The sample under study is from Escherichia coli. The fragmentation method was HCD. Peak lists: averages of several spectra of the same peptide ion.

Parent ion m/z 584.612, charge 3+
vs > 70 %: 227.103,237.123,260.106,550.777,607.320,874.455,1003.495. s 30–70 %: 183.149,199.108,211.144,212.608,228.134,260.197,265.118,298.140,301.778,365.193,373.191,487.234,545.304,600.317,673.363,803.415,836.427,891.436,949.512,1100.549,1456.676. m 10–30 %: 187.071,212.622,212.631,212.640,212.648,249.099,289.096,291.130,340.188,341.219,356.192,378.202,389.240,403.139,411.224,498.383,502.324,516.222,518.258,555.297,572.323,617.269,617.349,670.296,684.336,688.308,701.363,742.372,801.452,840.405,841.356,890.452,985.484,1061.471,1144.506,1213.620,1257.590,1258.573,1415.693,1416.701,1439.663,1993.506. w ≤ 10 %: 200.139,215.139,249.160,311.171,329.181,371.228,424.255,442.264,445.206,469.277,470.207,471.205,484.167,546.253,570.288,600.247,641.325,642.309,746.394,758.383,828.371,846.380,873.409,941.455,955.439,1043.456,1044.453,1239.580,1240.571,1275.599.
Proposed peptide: GS[+79.9663]ASRLPEAGEDLELK, probability 50%; GSAS[+79.9663]RLPEAGEDLELK, probability 50%
The doubt is over which residue is modified.
Protein match: tRNA-modifying protein YgfZ (ygfZ, P0ADE8); Location: 253-268
Fragment assignments for the first candidate: 550.777 (y10^2), 874.455 (y8), 1003.495 (y9), 607.320 (y11^2), 260.197 (y2), 803.415 (y7), 1100.549 (y10), 298.140 (internal PEA), 340.188 (internal LPE), 502.324 (y4), 411.224 (internal LPEA), 985.484 (y9-H2O), 389.240 (y3), 617.349 (y5), 371.228 (y3-H2O), 746.394 (y6)